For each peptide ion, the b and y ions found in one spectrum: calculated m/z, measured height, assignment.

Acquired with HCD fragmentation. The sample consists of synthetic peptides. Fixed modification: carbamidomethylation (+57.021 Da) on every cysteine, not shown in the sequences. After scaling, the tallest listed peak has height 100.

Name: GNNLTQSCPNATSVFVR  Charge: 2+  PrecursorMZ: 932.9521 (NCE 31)
172.072/13 [b2] 175.119/12 [y1] 274.187/4 [y2] 286.115/24 [b3]
399.199/9 [b4] 421.256/17 [y3] 495.772/1 [y9++] 500.246/7 [b5]
520.324/4 [y4] 607.356/11 [y5] 628.305/1 [b6] 708.404/12 [y6]
715.337/1 [b7] 779.441/8 [y7] 875.368/1 [b8] 893.484/4 [y8]
990.537/100 [y9] 1150.567/38 [y10] 1237.599/64 [y11] 1365.658/35 [y12]
1466.706/37 [y13] 1579.790/2 [y14]

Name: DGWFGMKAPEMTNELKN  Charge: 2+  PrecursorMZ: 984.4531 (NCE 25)
261.156/62 [y2] 359.135/31 [b3] 374.240/22 [y3] 563.225/20 [b5]
617.325/12 [y5] 694.265/27 [b6] 797.837/81 [b14++] 805.389/47 [y14++]
822.360/17 [b7] 854.379/26 [b15++] 893.397/100 [b8] 898.429/15 [y15++]
926.940/100 [y16++] 978.456/23 [y8] 1075.509/82 [y9] 1119.493/14 [b10]
1146.546/58 [y10] 1274.641/18 [y11] 1462.703/11 [y13]

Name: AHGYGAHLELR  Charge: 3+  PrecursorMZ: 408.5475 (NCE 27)
175.119/12 [y1] 209.103/57 [b2] 265.668/2 [y4++] 266.125/7 [b3]
288.203/16 [y2] 334.198/37 [y5++] 347.656/14 [b7++] 369.716/7 [y6++]
398.227/27 [y7++] 404.198/2 [b8++] 417.246/39 [y3] 429.188/1 [b4]
468.720/3 [b9++] 479.759/15 [y8++] 486.210/20 [b5] 508.270/100 [y9++]
525.262/1 [b10++] 530.330/70 [y4] 557.247/20 [b6] 576.799/6 [y10++]
667.389/18 [y5] 694.306/3 [b7] 738.426/3 [y6] 795.447/15 [y7]
958.510/1 [y8] 1015.532/1 [y9]